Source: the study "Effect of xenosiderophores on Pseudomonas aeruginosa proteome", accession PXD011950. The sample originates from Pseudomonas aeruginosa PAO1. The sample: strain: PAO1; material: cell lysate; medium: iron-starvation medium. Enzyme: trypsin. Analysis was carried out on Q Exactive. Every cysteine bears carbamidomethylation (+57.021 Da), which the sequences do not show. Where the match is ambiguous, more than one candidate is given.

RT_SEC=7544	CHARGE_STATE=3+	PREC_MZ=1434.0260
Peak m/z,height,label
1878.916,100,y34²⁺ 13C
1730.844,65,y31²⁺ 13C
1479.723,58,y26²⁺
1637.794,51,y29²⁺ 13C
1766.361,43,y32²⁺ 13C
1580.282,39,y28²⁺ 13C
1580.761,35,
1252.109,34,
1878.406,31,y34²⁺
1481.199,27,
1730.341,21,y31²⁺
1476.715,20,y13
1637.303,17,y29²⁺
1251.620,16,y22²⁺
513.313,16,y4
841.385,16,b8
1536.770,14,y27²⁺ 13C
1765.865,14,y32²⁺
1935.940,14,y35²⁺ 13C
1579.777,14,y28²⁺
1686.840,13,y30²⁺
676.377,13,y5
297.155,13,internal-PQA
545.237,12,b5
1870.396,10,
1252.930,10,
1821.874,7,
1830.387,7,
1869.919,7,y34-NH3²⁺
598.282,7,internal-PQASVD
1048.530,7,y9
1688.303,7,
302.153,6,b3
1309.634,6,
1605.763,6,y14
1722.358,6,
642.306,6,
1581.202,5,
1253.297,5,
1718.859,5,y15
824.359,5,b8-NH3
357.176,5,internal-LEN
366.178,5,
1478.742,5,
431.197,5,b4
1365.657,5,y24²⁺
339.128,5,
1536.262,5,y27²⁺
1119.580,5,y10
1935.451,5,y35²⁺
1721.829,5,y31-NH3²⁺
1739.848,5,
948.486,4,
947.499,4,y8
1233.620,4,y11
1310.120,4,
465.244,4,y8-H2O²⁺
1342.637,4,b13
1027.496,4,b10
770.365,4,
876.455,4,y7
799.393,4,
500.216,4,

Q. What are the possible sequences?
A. GMLENPQASVDSLPMLDAEERGQLLEGWNATAAEYPLQR (0.99)

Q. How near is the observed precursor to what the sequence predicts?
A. Calculation gives m/z 1434.0265, hence an error of -0.3 ppm.

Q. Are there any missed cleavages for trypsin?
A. It contains 1, located after R21.